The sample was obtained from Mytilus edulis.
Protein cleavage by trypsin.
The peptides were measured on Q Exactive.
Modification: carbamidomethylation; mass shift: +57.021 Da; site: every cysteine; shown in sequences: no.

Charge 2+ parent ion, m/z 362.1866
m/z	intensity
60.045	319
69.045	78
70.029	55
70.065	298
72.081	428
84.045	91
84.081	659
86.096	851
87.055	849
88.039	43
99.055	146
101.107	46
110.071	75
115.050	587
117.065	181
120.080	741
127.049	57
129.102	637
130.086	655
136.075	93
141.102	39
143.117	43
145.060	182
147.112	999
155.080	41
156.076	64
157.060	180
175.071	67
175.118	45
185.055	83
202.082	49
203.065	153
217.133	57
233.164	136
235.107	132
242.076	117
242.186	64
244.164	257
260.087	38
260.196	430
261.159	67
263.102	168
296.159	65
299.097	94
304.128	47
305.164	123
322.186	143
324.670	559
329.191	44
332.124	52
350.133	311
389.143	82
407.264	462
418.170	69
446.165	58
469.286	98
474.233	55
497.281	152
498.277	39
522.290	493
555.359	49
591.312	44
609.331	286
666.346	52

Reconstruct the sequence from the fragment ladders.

Taking the precursor at m/z 362.1866 with its charge of 2+, we get a neutral mass of 722.359 Da.

y series, C-terminal end first, starting from the mass of water plus a proton (19.018):
y1 147.112: +128.094 = K
y2 260.196: +113.084 = L/I
y3 407.264: +147.068 = F
y4 522.290: +115.026 = D
y6 666.346: +144.056 = tentatively G + S, order unknown
From the end of the y ladder to the whole peptide (MH+): 57.02 = G

The b-ion series, read from the N-terminus, with a start of 1.007 (one proton):
b(n) 115.050: +114.043 = a gap consistent with N, or G + G
b(n) 202.082: +87.032 = S

Across the two ladders, b 115.050 to the complement of y 666.346: 57.02 = G

Match = GGSDFLK, mass (calc.) = 722.360 Da. These steps cannot tell L from I.

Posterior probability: 0.99
Fragment assignments: 147.11 -> y1; 260.20 -> y2; 407.26 -> y3; 522.29 -> y4; 305.16 -> y5(2+); 666.35 -> y6; 115.05 -> b2; 202.08 -> b3; 129.10 -> y1-H2O; 130.09 -> y1-NH3; 242.19 -> y2-H2O; 591.31 -> y5-H2O; 296.16 -> y5-H2O(2+); 324.67 -> y6-H2O(2+); 299.10 -> b4-H2O; 446.17 -> b5-H2O; 87.06 -> a2; 117.07 -> int(GS-CO); 127.05 -> int(GS-H2O); 145.06 -> int(GS); 175.07 -> int(SD-CO); 185.06 -> int(SD-H2O); 203.07 -> int(SD); 233.16 -> int(FL-CO); 235.11 -> int(DF-CO); 242.08 -> int(GSD-H2O); 260.09 -> int(GSD); 261.16 -> int(FL); 263.10 -> int(DF); 332.12 -> int(SDF-H2O); 350.13 -> int(SDF); 60.05 -> immonium S; 84.08 -> immonium K-NH3; 86.10 -> immonium L/I; 88.04 -> immonium D; 101.11 -> immonium K; 120.08 -> immonium F